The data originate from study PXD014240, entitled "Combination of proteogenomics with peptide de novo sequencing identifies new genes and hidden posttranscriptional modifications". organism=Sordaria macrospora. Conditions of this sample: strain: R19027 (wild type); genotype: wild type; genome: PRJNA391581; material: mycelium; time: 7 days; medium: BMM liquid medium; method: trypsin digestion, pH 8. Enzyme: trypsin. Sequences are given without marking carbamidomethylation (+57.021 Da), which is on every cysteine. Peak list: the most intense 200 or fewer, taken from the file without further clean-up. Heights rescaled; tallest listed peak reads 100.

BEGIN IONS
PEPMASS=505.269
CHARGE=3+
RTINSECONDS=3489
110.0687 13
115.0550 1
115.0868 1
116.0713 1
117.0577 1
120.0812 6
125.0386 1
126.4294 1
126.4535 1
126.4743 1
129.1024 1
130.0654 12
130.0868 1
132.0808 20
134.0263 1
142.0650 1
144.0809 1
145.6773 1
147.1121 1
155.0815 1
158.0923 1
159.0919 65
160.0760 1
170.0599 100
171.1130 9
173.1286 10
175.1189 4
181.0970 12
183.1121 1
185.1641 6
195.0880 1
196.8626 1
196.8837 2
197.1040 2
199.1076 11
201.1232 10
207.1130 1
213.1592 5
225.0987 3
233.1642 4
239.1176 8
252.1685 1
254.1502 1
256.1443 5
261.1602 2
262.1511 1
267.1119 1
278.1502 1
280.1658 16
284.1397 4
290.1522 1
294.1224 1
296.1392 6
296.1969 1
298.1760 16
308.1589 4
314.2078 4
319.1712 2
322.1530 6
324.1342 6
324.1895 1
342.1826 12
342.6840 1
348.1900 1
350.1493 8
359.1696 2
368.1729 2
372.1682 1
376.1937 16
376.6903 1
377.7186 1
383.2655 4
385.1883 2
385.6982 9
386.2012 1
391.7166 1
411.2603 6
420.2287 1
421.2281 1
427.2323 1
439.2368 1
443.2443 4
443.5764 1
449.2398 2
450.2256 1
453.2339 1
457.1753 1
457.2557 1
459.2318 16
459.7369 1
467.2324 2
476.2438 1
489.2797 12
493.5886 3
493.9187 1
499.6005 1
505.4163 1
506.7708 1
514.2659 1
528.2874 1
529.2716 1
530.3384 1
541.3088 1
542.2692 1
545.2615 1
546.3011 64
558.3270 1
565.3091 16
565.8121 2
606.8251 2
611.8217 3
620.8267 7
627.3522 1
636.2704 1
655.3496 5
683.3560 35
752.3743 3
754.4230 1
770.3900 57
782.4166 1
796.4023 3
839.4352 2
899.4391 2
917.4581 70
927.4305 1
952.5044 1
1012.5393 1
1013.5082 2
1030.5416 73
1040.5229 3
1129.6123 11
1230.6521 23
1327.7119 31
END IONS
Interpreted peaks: 175.1189 is y1+ +R; 262.1511 is y2+ +S; 319.1712 is y3+ +G; 376.1937 is y4+ +G; 489.2797 is y5+ +L; 546.3011 is y6+ +G; 683.3560 is y7+ +H; 342.1826 is y7++; 770.3900 is y8+ +S; 385.6982 is y8++; 917.4581 is y9+ +F; 459.2318 is y9++; 1030.5416 is y10+ +L; 1129.6123 is y11+ +V; 565.3091 is y11++; 1230.6521 is y12+ +T; 1327.7119 is y13+ +P; 443.2443 is y13+++; 284.1397 is b2+ +WP; 385.1883 is b3+ +T; 158.0923 is y1-NH3+; 359.1696 is y4-NH3+; 528.2874 is y6-H2O+; 529.2716 is y6-NH3+; 752.3743 is y8-H2O+; 376.6903 is y8-H2O++; 450.2256 is y9-H2O++; 1012.5393 is y10-H2O+; 1013.5082 is y10-NH3+; 606.8251 is y12-H2O++; 655.3496 is y13-H2O++; 256.1443 is a2+; 171.1130 is internal-GL; 173.1286 is internal-TV-CO; 181.0970 is internal-PT-H2O; 183.1121 is internal-TV-H2O; 185.1641 is internal-VL-CO; 195.0880 is internal-HG; 197.1040 is internal-SH-CO; 199.1076 is internal-PT; 201.1232 is internal-TV; 213.1592 is internal-VL; 225.0987 is internal-SH; 233.1642 is internal-LF-CO; 261.1602 is internal-LF; 280.1658 is internal-PTV-H2O; 296.1969 is internal-TVL-H2O; 298.1760 is internal-PTV; 314.2078 is internal-TVL; 348.1900 is internal-LFS; 372.1682 is internal-FSH; 411.2603 is internal-PTVL; 558.3270 is internal-PTVLF; 120.0812 is immonium F; 159.0919 is immonium W; 342.6840 is y7++ isotope; 386.2012 is y8++ isotope; 443.5764 is y13+++ isotope; 459.7369 is y9++ isotope; 565.8121 is y11++ isotope
Ranked matches:
1. WPTVLFSHGLGGSR	99%
PTMs: none
Chemical formula: C70H104N20O18
Explained intensity: 73%
Bonds covered: 13 of 13
From protein: Putative phospholipase (SMACR_07063, A0A8S8ZTS7)
Species: Sordaria macrospora
Observed mass: 1512.785 Da